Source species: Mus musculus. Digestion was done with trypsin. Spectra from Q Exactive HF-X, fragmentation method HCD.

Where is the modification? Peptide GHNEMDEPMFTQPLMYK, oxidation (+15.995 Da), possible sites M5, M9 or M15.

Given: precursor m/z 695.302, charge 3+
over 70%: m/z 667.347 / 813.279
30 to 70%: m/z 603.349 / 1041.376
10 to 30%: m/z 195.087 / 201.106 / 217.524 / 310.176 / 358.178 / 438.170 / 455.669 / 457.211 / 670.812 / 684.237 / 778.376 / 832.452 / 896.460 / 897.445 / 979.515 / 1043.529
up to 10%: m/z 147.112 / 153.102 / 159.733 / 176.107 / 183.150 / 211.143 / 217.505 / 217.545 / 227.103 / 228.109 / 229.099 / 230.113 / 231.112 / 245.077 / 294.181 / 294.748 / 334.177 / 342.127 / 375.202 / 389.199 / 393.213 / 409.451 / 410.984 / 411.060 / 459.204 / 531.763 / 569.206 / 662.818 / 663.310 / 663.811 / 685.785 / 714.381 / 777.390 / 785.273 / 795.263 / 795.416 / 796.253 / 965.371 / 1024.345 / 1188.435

The evidence from y5 at 667.347, y7 at 896.460 and b9 at 1041.376 fits M15 and not M9. The assignment to M15 agrees with y5 at 667.347, b7 at 813.279 and b9 at 1041.376, while the assignment to M5 does not. Modification site M15, peptide GHNEMDEPMFTQPLM[+15.9949]YK.

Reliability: 0.99
Annotated peaks:
147.112  y1
310.176  y2
457.211  y3
667.347  y5
334.177  y5²⁺
795.416  y6
896.460  y7
1043.529  y8
195.087  b2
438.170  b4
569.206  b5
684.237  b6
813.279  b7
455.669  b8²⁺
1041.376  b9
1188.435  b10
393.213  y3-CH4SO
603.349  y5-CH4SO
778.376  y6-NH3
832.452  y7-CH4SO
795.263  b7-H2O
796.253  b7-NH3
1024.345  b9-NH3
183.150  PL-CO internal
201.106  PM-CO internal
211.143  PL internal
227.103  EP internal
229.099  PM internal
230.113  TQ internal
245.077  DE internal
342.127  DEP internal
358.178  PLM[+15.9949] internal